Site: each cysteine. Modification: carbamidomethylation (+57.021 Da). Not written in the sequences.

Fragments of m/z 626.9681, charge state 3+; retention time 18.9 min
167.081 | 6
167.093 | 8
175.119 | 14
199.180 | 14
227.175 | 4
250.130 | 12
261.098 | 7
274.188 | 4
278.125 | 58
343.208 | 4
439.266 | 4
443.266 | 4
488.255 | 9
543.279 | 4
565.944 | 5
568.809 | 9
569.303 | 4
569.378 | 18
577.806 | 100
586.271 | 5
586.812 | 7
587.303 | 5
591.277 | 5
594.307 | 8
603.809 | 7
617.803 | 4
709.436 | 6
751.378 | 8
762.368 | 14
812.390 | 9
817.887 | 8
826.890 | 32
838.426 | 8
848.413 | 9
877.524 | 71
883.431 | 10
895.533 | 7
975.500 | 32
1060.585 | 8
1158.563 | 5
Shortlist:
* IS(ph)PPVKEEEAKGDNTGK, 0.60
Neutral mass: 1877.882 Da
Peaks accounted for: 594.307 = precursor-H3PO4(3+) | 751.378 = y14(2+) | 591.277 = y6

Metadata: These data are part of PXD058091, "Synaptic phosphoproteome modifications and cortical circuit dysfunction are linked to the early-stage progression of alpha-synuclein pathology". The sample material stems from Mus musculus. Sample conditions: strain: C57; material: sensorimotor cortex homogenate; treatment: alpha-synuclein preformed fibrils; time: 3 months post-injection; extract: phosphopeptide enrichment (PolyMAC). The proteins were cleaved with trypsin. Mass spectrometer: Orbitrap Fusion Lumos. Fragmentation method: HCD.